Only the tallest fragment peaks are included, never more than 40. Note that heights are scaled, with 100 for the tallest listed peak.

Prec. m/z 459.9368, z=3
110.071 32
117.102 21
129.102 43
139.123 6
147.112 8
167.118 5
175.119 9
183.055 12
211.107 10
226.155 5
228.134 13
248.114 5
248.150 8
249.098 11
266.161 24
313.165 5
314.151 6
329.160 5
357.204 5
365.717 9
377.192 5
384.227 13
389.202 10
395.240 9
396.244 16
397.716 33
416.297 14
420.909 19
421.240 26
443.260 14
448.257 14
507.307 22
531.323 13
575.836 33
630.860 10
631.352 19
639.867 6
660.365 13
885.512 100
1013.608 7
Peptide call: VQHKPKEDKLR [confident]
PTMs: none
Elemental formula: C60H104N20O17
Theoretical neutral mass: 1376.7888 Da
Backbone bonds with an ion: 8 of 10
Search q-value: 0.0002
Protein match: 1-phosphatidylinositol 4,5-bisphosphate phosphodiesterase delta-1 (PLCD1, P51178)
Protein positions: 477-487
Organism: Homo sapiens
Measured neutral mass: 1376.789 Da
Annotated peaks:
- H immonium, 110.07
- y1, 175.12
- b2-NH3, 211.11
- int KP, 226.16
- b2, 228.13
- int HK, 266.16
- y9+++, 384.23
- y3, 416.30
- y7++, 443.26
- y8++, 507.31
- y4, 531.32
- y9++, 575.84
- y10-H2O++, 630.86
- y10-NH3++, 631.35
- y10++, 639.87
- y5, 660.37
- y7, 885.51
- y8, 1013.61

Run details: Origin (species): Homo sapiens. Experimental condition: material: right atrium biopsy; clinical group: mitral valve regurgitation; fraction: 11. The protease here was trypsin. Fragmentation was carried out by HCD, with Q Exactive as the instrument.